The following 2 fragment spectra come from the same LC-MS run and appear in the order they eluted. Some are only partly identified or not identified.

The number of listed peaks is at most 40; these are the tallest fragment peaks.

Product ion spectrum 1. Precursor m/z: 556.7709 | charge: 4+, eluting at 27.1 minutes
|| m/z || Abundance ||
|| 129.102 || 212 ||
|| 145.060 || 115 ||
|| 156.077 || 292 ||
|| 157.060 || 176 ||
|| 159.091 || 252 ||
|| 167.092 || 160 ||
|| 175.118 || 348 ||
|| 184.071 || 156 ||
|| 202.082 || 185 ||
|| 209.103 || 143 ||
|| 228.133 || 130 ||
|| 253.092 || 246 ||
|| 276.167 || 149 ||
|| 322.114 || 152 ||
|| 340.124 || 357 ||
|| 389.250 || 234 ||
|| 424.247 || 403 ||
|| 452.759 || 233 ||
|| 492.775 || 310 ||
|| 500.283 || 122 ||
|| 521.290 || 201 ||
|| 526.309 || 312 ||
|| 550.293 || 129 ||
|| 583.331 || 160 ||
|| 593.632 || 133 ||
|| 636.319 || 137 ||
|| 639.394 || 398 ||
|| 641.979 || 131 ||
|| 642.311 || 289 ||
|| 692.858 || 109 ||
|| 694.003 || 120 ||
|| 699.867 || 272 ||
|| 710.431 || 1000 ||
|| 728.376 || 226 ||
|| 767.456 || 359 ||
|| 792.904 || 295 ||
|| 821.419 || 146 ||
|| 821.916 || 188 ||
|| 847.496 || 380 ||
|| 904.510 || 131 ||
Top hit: SGVSDHWALDDHH(cam)ALHLTR
Estimated confidence: 40%
Other possibilities: SGVSDHWALDDH(cam)HALHLTR (prob. 15%); (cam)-SGVSDHWALDDHHALHLTR (prob. 10%); SGVSDHWALD(cam)DHHALHLTR (prob. 10%); other (prob. 25%)
Positional isomers that this scan does not fully resolve.
Labelled peaks (best match): 145.060 = b2, 159.091 = W immonium, 175.118 = y1, 253.092 = internal DH, 276.167 = y2, 322.114 = internal SDH-18, 340.124 = internal SDH, 389.250 = y3, 452.759 = y7^2, 521.290 = y8^2, 526.309 = y4, 593.632 = y14^3, 636.319 = y10^2, 639.394 = y5, 692.858 = y11^2, 694.003 = y17^3, 710.431 = y6, 728.376 = y12^2, 821.419 = y13^2, 821.916 = y13^2 M+1, 904.510 = y7

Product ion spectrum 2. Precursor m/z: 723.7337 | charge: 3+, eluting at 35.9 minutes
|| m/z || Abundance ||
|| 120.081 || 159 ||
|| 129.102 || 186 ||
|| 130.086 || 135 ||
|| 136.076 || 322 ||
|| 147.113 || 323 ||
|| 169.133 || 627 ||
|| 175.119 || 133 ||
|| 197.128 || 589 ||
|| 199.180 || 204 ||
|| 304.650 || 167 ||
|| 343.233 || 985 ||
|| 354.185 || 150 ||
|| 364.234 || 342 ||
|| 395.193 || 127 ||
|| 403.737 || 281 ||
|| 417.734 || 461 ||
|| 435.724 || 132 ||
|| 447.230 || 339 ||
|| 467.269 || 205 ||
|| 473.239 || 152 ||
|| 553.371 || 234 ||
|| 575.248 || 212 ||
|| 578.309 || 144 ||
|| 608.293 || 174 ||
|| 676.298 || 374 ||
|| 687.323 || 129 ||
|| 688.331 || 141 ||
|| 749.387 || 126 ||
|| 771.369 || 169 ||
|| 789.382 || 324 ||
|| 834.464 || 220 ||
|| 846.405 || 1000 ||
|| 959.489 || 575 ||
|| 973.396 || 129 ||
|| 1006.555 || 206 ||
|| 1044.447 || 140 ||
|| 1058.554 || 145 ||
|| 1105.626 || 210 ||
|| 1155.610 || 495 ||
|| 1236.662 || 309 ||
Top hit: LLHYLGHVMVN(-nh3)GPTTPIPVK
Estimated confidence: 35%
Other possibilities: other (prob. 65%)
Labelled peaks: 129.102 = y1-18, 130.086 = y1-17, 136.076 = Y immonium, 147.113 = y1, 199.180 = a2, 343.233 = y3, 364.234 = b3, 417.734 = b7^2, 467.269 = b8^2, 553.371 = y5, 749.387 = b14-18^2, 834.464 = b7, 1006.555 = y10, 1105.626 = y11, 1236.662 = y12

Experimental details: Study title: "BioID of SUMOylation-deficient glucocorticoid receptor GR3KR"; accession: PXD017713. Sampled organism(s): Homo sapiens. Conditions of this sample: strain: Flp-In 293 T-REx; material: cells; genotype: BirA*-GR3KR SUMOylation-deficient glucocorticoid receptor (K277,293,703R), tetracycline-inducible; treatment: vehicle (ethanol); time: 6 h; extract: Strep-Tactin biotin pull-down. Protein cleavage by trypsin. Spectra from LTQ Orbitrap Elite, fragmentation method HCD.